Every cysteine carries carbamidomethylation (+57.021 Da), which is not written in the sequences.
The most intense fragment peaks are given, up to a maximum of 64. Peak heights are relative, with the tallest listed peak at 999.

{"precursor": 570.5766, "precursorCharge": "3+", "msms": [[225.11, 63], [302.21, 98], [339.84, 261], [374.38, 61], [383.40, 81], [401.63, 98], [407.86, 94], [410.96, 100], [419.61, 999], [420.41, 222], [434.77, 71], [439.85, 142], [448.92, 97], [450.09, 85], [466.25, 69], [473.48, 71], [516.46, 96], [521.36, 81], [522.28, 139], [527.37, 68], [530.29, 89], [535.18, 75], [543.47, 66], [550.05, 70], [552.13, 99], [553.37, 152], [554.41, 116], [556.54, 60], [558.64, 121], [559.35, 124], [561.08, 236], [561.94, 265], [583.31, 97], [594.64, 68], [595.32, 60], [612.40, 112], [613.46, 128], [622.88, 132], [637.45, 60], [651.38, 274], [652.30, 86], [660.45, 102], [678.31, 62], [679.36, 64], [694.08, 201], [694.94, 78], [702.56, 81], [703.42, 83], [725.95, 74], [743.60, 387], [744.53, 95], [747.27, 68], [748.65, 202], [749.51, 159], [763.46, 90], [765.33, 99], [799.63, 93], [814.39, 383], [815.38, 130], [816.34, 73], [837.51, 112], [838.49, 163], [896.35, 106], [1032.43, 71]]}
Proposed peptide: PAHCPDSMYEMMLK
Confidence: 99%
PTMs: only the fixed ones
Formula: C72H112N18O22S4
Theoretical neutral mass: 1708.7081 Da
Error: -0.1 ppm
Bond coverage: 8 of 13
Stretches of unproven order: P1-C4, P5-D6, L13-K14
Peak identities: 339.84 [b6^2] | 383.40 [b7^2] | 407.86 [y6^2] | 439.85 [b8-H2O^2] | 448.92 [b8^2] | 466.25 [b4] | 473.48 [y7^2] | 521.36 [b9-H2O^2] | 522.28 [y4] | 530.29 [b9^2] | 594.64 [b10^2] | 622.88 [y10^2] | 651.38 [y5] | 652.30 [y5 M+1] | 660.45 [b11^2] | 678.31 [b6] | 725.95 [b12^2] | 747.27 [b7-H2O] | 765.33 [b7] | 814.39 [y6] | 815.38 [y6 M+1] | 896.35 [b8] | 1032.43 [y8]

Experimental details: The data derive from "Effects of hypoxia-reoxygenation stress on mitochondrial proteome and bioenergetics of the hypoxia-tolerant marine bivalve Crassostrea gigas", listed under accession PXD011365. The sample was prepared from Magallana gigas. Sample conditions: material: gill mitochondria; extract: phosphoprotein-enriched mitochondrial proteins. Proteolytic enzyme: trypsin. Fragment m/z values are accurate only to about 0.5.